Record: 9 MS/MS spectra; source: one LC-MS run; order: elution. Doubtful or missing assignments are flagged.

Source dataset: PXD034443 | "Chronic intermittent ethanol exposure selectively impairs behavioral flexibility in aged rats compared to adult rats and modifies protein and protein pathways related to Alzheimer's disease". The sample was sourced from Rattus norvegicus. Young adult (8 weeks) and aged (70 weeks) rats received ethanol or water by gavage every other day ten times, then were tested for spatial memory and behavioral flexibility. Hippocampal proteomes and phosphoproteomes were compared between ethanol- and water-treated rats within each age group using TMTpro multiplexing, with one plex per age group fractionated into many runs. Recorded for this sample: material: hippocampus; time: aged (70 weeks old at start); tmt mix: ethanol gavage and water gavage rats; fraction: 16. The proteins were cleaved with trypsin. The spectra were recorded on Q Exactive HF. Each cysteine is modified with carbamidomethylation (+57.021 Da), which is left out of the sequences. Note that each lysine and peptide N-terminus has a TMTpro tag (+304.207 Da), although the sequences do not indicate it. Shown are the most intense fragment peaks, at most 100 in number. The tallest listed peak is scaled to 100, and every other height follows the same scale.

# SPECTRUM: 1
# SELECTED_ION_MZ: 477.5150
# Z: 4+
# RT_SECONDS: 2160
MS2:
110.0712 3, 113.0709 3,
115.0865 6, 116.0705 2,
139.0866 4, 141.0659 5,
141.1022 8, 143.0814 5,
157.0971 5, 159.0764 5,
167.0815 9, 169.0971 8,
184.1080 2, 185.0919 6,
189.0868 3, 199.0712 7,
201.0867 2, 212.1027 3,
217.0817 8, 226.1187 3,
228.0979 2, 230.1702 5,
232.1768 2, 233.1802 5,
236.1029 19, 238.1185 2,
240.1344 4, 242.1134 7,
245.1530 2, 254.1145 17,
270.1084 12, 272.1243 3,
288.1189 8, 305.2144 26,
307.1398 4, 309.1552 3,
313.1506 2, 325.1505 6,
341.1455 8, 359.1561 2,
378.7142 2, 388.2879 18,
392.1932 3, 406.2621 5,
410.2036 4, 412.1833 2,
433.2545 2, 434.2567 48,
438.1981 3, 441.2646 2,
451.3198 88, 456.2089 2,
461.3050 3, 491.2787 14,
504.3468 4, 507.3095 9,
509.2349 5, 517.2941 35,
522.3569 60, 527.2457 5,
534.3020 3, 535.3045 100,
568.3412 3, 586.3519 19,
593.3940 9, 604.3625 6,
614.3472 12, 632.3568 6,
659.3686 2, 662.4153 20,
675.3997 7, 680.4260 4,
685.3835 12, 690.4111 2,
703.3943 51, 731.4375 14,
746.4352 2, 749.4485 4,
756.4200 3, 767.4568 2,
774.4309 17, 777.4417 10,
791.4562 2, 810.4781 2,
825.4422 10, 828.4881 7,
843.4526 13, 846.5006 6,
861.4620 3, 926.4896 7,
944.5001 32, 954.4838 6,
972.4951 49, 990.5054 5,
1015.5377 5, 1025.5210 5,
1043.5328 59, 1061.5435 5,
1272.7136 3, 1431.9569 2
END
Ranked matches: no peptide assigned

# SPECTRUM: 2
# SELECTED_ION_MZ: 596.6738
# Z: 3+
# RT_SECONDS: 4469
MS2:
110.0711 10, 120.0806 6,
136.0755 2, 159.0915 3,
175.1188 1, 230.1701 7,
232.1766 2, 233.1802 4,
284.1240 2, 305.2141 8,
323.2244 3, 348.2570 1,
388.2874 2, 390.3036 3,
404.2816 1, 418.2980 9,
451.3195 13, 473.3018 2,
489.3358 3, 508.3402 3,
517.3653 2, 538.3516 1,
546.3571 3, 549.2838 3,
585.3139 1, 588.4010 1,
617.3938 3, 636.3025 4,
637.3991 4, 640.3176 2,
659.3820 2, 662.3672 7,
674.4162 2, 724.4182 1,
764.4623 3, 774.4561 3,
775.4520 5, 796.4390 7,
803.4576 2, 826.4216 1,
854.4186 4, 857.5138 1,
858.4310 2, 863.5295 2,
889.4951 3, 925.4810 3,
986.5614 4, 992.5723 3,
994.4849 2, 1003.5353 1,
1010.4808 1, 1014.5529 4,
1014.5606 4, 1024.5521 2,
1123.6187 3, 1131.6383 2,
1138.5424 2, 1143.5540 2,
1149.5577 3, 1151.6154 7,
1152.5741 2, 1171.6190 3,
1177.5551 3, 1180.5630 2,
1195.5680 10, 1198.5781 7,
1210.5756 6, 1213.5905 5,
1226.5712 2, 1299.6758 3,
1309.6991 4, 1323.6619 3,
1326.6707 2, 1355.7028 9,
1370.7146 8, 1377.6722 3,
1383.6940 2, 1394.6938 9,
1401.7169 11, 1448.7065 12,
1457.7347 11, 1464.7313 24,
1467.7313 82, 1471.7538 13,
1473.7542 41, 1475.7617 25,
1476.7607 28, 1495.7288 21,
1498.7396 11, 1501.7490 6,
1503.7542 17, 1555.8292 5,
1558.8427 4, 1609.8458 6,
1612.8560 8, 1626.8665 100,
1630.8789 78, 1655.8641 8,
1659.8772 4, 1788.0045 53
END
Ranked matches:
#1 LAQFVEHWK and a sodium ion in place of a proton (+21.982 Da), position not fixed by the fragments - tentative
Fragment matches: 451.3195: y1, 637.3991: y2, 774.4561: y3, 925.4810: y4, 1024.5521: y5, 1171.6190: y6, 1299.6758: y7, 1370.7146: y8, 418.2980: b1, 489.3358: b2, 617.3938: b3, 764.4623: b4, 863.5295: b5, 1014.5529: b6, 1151.6154: b7, 390.3036: a1, 986.5614: a6, 1123.6187: a7, 1788.0045: precursor, 110.0711: imm. H, 120.0806: imm. F, 159.0915: imm. W, 305.2141: whole tag

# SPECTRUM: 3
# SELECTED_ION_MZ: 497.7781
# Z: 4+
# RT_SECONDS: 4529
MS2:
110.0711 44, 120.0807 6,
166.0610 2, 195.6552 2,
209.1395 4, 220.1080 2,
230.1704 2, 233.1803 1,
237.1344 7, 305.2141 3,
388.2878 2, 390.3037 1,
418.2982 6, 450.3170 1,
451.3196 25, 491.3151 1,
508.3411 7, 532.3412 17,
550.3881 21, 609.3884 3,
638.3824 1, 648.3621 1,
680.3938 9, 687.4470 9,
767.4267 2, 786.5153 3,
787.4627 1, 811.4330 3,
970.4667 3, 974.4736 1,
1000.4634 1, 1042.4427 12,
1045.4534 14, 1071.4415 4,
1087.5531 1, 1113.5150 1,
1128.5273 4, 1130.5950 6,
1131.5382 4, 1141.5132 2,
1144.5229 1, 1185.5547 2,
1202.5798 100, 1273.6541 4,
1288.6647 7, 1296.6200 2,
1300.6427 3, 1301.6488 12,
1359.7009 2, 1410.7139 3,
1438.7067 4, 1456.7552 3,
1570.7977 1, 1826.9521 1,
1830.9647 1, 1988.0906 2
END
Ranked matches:
#1 INPASMFDVHVK with a sodium ion in place of a proton (+21.982 Da) (unlocalised) - good
Organism: Rattus norvegicus
Fragment matches: 451.3196: y1, 550.3881: y2, 687.4470: y3, 786.5153: y4, 1288.6647: y8, 1359.7009: y9, 1456.7552: y10, 1570.7977: y11, 418.2982: b1, 532.3412: b2, 787.4627: b5, 1202.5798: b8, 1301.6488: b9, 1438.7067: b10, 1185.5547: b8-NH3, 390.3037: a1, 1273.6541: a9, 1410.7139: a10, 1988.0906: precursor, 209.1395: internal-VH-CO, 237.1344: internal-VH, 110.0711: imm. H, 120.0807: imm. F, 305.2141: whole tag

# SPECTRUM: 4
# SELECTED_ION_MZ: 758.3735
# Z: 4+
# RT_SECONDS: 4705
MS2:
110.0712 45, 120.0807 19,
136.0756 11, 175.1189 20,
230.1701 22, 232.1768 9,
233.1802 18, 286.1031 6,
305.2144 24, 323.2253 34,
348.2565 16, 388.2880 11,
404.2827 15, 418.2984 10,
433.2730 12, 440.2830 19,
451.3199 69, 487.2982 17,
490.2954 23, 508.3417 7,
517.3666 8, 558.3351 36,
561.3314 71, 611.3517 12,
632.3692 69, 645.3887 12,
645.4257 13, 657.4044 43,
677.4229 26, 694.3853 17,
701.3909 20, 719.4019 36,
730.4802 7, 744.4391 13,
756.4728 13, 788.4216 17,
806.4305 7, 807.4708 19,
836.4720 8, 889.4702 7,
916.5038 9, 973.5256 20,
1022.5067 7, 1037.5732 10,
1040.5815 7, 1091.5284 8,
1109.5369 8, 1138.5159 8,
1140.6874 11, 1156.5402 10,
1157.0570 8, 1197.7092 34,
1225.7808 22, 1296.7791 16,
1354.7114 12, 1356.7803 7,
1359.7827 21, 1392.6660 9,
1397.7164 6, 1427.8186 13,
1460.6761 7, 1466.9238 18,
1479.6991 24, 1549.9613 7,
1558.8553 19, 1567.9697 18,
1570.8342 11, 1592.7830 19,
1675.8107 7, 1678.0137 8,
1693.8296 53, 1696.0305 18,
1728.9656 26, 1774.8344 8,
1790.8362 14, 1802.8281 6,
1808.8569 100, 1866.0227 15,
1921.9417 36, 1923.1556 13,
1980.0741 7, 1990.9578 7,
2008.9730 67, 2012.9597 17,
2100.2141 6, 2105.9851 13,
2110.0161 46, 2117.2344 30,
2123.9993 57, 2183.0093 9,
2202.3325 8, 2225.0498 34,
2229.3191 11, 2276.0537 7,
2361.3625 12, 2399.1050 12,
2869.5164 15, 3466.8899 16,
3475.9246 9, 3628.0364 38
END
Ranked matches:
#1 GAGAASSTDSLDTLSNGPEGCVVAAVAAR with a sodium ion in place of a proton (+21.982 Da) (unlocalised) - good
Organism: Rattus norvegicus
Fragment matches: 175.1189: y1, 487.2982: y5, 558.3351: y6, 657.4044: y7, 756.4728: y8, 916.5038: y9, 973.5256: y10, 1392.6660: y14, 1479.6991: y15, 1592.7830: y16, 1693.8296: y17, 1808.8569: y18, 1921.9417: y19, 2008.9730: y20, 2123.9993: y21, 2225.0498: y22, 1156.5402: y23++, 2399.1050: y24, 433.2730: b2, 490.2954: b3, 561.3314: b4, 632.3692: b5, 719.4019: b6, 806.4305: b7, 1022.5067: b9, 1109.5369: b10, 1675.8107: y17-H2O, 1790.8362: y18-H2O, 1990.9578: y20-H2O, 2105.9851: y21-H2O, 701.3909: b6-H2O, 788.4216: b7-H2O, 889.4702: b8-H2O, 1091.5284: b10-H2O, 305.2144: whole tag

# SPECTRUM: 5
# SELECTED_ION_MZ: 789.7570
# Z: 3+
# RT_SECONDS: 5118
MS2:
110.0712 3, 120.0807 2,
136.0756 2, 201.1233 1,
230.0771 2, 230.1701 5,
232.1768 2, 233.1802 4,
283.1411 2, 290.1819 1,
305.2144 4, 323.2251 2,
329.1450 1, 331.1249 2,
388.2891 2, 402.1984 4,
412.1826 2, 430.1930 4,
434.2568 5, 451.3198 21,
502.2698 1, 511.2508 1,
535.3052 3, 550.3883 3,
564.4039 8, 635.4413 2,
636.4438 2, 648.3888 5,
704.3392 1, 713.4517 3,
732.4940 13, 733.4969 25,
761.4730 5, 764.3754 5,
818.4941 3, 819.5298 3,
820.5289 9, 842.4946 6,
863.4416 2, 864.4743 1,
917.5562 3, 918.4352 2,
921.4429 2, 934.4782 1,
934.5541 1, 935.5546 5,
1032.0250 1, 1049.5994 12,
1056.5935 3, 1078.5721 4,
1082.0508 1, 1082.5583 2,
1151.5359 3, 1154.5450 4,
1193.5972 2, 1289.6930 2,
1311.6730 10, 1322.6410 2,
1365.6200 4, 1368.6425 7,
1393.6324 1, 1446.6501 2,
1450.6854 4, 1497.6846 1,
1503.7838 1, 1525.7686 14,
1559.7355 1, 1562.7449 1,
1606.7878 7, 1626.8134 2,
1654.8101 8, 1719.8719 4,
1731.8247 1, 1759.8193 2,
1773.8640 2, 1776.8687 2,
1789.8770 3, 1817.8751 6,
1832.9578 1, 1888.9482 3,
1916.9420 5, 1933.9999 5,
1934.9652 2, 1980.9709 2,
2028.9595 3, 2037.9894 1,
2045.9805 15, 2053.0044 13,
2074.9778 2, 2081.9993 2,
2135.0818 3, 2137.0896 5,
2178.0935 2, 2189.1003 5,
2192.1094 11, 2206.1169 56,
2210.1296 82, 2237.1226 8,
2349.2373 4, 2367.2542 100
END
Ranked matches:
#1 ETLLGVQEDVDEYVK plus a sodium ion in place of a proton (+21.982 Da), site not determined - good
Organism: Rattus norvegicus
Fragment matches: 451.3198: y1, 550.3883: y2, 713.4517: y3, 842.4946: y4, 1056.5935: y6, 1193.5972: y7, 1322.6410: y8, 1606.7878: y11, 1719.8719: y12, 1832.9578: y13, 1933.9999: y14, 434.2568: b1, 535.3052: b2, 648.3888: b3, 761.4730: b4, 818.4941: b5, 917.5562: b6, 1311.6730: b9, 1525.7686: b11, 1654.8101: b12, 1817.8751: b13, 1916.9420: b14, 1626.8134: a12, 1789.8770: a13, 1888.9482: a14, 2367.2542: precursor, 136.0756: imm. Y, 305.2144: whole tag

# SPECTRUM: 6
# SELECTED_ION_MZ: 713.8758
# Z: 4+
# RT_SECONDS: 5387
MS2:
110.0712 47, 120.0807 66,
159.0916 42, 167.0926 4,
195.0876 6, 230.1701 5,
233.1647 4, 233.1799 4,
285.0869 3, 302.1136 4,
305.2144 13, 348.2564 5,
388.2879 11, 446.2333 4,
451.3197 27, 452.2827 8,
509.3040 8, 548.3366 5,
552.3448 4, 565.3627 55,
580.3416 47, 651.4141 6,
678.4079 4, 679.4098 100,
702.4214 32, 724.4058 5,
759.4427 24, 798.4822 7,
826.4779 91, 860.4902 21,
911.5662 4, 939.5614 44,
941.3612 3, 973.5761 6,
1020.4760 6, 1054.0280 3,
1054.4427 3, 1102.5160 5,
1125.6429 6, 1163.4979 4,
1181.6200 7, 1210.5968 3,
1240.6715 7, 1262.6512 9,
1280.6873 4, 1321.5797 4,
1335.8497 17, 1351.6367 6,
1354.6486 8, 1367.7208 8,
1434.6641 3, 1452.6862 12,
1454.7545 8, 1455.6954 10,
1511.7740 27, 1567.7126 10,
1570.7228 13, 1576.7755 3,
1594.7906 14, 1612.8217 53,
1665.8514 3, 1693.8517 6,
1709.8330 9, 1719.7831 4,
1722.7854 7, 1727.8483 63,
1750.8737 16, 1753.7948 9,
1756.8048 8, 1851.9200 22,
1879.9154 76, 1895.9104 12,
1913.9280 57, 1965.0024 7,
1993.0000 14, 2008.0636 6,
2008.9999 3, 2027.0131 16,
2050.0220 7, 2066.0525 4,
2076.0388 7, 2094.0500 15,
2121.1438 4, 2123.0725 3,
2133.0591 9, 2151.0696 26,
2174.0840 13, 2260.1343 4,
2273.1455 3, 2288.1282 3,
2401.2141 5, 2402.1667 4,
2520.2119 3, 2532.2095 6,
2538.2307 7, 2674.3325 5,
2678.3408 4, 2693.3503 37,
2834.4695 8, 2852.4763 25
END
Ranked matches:
#1 FGAVFLWDTGSSVGEITGHNK plus a sodium ion in place of a proton (+21.982 Da), site not determined - good
Organism: Rattus norvegicus
Fragment matches: 451.3197: y1, 565.3627: y2, 702.4214: y3, 759.4427: y4, 860.4902: y5, 973.5761: y6, 1181.6200: y8, 1280.6873: y9, 1367.7208: y10, 1454.7545: y11, 1511.7740: y12, 1612.8217: y13, 1727.8483: y14, 1913.9280: y15, 2027.0131: y16, 2174.0840: y17, 2273.1455: y18, 2401.2141: y20, 452.2827: b1, 509.3040: b2, 580.3416: b3, 679.4098: b4, 826.4779: b5, 939.5614: b6, 1125.6429: b7, 1240.6715: b8, 1879.9154: b15, 1993.0000: b16, 2094.0500: b17, 2151.0696: b18, 2288.1282: b19, 2402.1667: b20, 548.3366: y2-NH3, 1709.8330: y14-H2O, 1895.9104: y15-H2O, 2008.9999: y16-H2O, 2076.0388: b17-H2O, 2133.0591: b18-H2O, 552.3448: a3, 651.4141: a4, 798.4822: a5, 911.5662: a6, 1851.9200: a15, 1965.0024: a16, 2066.0525: a17, 2123.0725: a18, 2260.1343: a19, 2852.4763: precursor, 167.0926: internal-GH-CO, 195.0876: internal-GH, 302.1136: internal-WD, 110.0712: imm. H, 120.0807: imm. F, 159.0916: imm. W, 305.2144: whole tag

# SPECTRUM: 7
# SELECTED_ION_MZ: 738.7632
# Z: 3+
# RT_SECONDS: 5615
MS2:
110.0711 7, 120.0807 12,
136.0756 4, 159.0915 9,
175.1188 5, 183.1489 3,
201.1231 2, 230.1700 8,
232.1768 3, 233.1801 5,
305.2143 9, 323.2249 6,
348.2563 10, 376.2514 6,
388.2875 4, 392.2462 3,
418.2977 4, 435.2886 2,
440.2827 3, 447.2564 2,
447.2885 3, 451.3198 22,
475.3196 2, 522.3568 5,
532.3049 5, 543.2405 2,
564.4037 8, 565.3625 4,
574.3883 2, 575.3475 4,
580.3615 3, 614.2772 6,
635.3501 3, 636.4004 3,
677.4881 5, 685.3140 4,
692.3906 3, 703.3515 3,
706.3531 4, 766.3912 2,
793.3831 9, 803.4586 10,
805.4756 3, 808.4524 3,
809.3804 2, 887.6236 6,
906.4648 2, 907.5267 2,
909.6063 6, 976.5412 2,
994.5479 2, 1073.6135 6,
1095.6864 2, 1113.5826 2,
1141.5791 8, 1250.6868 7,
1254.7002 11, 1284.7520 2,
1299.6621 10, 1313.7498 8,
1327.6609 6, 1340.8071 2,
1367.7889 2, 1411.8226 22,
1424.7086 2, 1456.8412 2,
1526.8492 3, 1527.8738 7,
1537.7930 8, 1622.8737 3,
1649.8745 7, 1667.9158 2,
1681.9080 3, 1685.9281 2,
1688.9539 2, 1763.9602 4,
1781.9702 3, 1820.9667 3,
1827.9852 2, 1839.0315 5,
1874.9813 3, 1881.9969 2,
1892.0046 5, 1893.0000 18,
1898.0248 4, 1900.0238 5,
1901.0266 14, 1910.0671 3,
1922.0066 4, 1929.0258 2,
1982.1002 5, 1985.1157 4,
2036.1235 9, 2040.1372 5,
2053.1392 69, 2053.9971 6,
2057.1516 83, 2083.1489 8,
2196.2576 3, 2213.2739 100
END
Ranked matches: none found

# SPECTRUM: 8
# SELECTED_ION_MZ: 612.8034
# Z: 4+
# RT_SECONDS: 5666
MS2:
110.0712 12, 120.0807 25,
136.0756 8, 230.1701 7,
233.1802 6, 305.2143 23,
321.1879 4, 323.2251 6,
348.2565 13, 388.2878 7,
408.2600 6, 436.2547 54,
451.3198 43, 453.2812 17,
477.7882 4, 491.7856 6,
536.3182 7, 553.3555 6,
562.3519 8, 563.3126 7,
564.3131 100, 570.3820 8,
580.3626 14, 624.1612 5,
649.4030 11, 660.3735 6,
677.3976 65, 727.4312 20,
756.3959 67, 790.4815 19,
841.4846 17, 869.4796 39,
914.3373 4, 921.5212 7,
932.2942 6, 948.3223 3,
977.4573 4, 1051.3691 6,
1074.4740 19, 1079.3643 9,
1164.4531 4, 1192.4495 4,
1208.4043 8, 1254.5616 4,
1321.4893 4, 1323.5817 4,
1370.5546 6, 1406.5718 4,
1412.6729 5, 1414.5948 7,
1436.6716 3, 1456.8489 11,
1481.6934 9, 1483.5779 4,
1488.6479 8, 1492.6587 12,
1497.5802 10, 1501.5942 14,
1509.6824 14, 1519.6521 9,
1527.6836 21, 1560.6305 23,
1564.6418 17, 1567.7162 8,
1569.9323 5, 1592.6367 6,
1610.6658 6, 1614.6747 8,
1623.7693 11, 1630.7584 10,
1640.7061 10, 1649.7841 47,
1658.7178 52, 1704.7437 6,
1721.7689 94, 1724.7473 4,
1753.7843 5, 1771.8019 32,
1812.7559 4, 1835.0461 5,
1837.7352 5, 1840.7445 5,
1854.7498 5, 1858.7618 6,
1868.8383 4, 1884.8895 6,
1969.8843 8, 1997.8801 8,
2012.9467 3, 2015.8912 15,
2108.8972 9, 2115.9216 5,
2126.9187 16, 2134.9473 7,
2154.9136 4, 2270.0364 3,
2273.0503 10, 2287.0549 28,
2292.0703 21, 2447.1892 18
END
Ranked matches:
#1 MQLIMLCYNPDFEK plus a calcium ion in place of two protons (+37.947 Da), site not determined - good
Fragment matches: 451.3198: y1, 580.3626: y2, 727.4312: y3, 977.4573: y5, 1254.5616: y7, 1414.5948: y8, 1527.6836: y9, 1658.7178: y10, 1771.8019: y11, 1884.8895: y12, 2012.9467: y13, 436.2547: b1, 564.3131: b2, 677.3976: b3, 790.4815: b4, 921.5212: b5, 1721.7689: b11, 1868.8383: b12, 1997.8801: b13, 562.3519: y2-H2O, 1074.4740: y6-NH3, 1640.7061: y10-H2O, 1753.7843: y11-H2O, 660.3735: b3-NH3, 1704.7437: b11-NH3, 408.2600: a1, 536.3182: a2, 649.4030: a3, 1969.8843: a13, 120.0807: imm. F, 136.0756: imm. Y, 305.2143: whole tag

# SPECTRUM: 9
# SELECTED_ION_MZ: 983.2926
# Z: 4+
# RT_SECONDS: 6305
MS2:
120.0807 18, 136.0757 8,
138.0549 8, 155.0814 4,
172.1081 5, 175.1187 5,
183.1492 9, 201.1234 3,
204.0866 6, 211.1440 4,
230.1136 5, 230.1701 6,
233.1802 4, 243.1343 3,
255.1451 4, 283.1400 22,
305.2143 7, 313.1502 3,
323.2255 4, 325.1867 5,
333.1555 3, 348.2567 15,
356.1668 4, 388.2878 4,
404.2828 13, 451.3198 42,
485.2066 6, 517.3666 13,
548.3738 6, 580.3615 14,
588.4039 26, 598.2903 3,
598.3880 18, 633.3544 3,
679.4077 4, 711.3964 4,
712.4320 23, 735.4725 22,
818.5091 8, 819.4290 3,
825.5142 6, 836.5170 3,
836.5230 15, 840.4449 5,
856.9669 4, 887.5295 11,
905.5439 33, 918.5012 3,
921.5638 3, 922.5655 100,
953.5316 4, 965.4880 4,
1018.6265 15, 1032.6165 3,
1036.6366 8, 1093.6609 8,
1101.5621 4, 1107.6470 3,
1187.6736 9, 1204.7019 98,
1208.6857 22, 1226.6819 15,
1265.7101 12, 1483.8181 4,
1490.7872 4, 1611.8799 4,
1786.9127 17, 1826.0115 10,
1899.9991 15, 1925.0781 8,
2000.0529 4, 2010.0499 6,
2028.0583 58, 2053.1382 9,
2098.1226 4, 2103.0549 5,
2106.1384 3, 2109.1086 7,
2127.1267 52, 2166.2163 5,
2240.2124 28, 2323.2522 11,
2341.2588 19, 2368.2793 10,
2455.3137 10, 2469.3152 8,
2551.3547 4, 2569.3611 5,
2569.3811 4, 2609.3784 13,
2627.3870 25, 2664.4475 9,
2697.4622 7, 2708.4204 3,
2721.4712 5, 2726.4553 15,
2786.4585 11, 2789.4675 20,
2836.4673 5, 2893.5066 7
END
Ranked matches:
#1 VLAFTSIGDGPLSSDIQVITQTGVPGQPLNFK, carrying a sodium ion in place of a proton (+21.982 Da) at an undetermined site - good
Organism: Rattus norvegicus
Fragment matches: 451.3198: y1, 598.3880: y2, 712.4320: y3, 825.5142: y4, 922.5655: y5, 1107.6470: y7, 1204.7019: y8, 2368.2793: y19, 2455.3137: y20, 404.2828: b1, 517.3666: b2, 588.4039: b3, 735.4725: b4, 836.5230: b5, 1036.6366: b7, 1093.6609: b8, 1208.6857: b9, 1265.7101: b10, 1786.9127: b15, 1899.9991: b16, 2028.0583: b17, 2127.1267: b18, 2240.2124: b19, 2341.2588: b20, 2469.3152: b21, 2627.3870: b23, 2726.4553: b24, 1187.6736: y8-NH3, 2551.3547: y21-NH3, 818.5091: b5-H2O, 905.5439: b6-H2O, 1018.6265: b7-H2O, 2010.0499: b17-H2O, 2109.1086: b18-H2O, 2323.2522: b20-H2O, 2609.3784: b23-H2O, 2000.0529: a17, 155.0814: internal-GP, 183.1492: internal-PL-CO, 201.1234: internal-SI, 211.1440: internal-PL, 230.1136: internal-TQ, 283.1400: internal-PGQ, 325.1867: internal-PLN, 120.0807: imm. F, 305.2143: whole tag